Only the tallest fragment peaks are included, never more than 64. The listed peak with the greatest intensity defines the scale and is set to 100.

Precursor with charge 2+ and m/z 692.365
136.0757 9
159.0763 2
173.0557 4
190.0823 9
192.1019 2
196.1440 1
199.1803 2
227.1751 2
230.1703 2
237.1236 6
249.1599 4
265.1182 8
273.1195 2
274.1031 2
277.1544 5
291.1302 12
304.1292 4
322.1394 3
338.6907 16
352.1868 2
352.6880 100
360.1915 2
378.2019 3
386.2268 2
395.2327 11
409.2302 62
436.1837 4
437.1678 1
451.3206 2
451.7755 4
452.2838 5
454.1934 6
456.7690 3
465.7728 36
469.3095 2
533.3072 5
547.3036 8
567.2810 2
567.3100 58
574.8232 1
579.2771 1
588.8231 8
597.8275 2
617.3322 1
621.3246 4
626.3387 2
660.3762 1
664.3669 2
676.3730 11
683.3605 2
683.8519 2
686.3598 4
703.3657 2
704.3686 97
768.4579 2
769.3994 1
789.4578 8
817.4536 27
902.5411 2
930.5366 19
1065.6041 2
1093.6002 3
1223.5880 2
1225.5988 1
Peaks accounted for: y2 +GN 190.0823 | y3 +T 291.1302 | y4 +Y 454.1934 | y5 +L 567.2810 | b1 +(+304.21)-F 452.2838 | b2 +D 567.3100 | b3 +H 704.3686 | b4 +I 817.4536 | b4^2 409.2302 | b5 +L 930.5366 | b5^2 465.7728 | b6 +Y 1093.6002 | b6^2 547.3036 | b7^2 +T 597.8275 | b8^2 +G 626.3387 | y2-NH3 173.0557 | y3-H2O 273.1195 | y3-NH3 274.1031 | y4-H2O 436.1837 | y4-NH3 437.1678 | b3-H2O 686.3598 | b5-H2O^2 456.7690 | b7-H2O^2 588.8231 | b8-H2O^2 617.3322 | a3 676.3730 | a4 789.4578 | a5 902.5411 | a6 1065.6041 | prec-H2O^2 683.3605 | prec-NH3^2 683.8519 | int TG 159.0763 | int IL-CO 199.1803 | int IL 227.1751 | int YT-CO 237.1236 | int LY-CO 249.1599 | int YT 265.1182 | int LY 277.1544 | int YTG-H2O 304.1292 | int YTG 322.1394 | int LYT-H2O 360.1915 | int LYT 378.2019 | imm Y 136.0757
Candidates, best first:
* (+304.21)-FDHILYTGN: 99%
Modified residues: a TMTpro tag on the N-terminus
Backbone bonds with an ion: 8 of 8
Neutral mass: 1382.715 Da
Cleavage: one end was not made by the enzyme
Order not shown by the fragments: none

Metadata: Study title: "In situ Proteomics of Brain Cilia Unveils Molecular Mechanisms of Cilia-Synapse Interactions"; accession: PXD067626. The biological source of the sample is Mus musculus. Sample details: extract: streptavidin-enriched biotinylated proteins; fraction: fraction 6. Protease used: trypsin. For these spectra the fragmentation method was HCD.